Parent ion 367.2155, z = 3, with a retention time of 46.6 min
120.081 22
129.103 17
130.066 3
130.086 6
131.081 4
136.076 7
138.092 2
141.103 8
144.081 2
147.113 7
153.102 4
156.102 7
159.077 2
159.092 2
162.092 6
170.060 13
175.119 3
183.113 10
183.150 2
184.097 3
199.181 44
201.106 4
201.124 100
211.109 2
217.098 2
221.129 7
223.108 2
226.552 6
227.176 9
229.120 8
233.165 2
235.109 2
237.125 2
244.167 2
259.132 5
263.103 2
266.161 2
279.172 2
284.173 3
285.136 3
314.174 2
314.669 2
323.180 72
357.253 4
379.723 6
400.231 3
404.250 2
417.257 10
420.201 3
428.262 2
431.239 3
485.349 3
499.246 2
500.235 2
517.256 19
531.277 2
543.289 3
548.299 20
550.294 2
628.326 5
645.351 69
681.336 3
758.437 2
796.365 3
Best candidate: DLIIPMNRK
Est. probability: 50%
Competing matches: DIIIPMNRK - 50%
Leucine and isoleucine cannot be told apart here.
Peak labels for the first candidate: [(129.103, "y1-18"), (130.086, "y1-17"), (147.113, "y1"), (199.181, "int(LI-28)"), (201.124, "a2"), (211.109, "b2-18"), (227.176, "int(LI)"), (229.120, "b2"), (314.669, "y5-17(2+)"), (323.180, "y5(2+)"), (379.723, "y6(2+)"), (400.231, "y3-17"), (417.257, "y3"), (499.246, "int(PMNR)"), (531.277, "y4-17"), (548.299, "y4"), (628.326, "y5-17"), (645.351, "y5"), (758.437, "y6")]

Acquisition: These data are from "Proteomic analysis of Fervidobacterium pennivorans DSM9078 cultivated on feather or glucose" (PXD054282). Sample species: Fervidobacterium pennivorans DSM 9078. The sample: strain: DSM 9078; genome: CP003260. Proteolysis: trypsin. Acquisition was done on Orbitrap Exploris 480.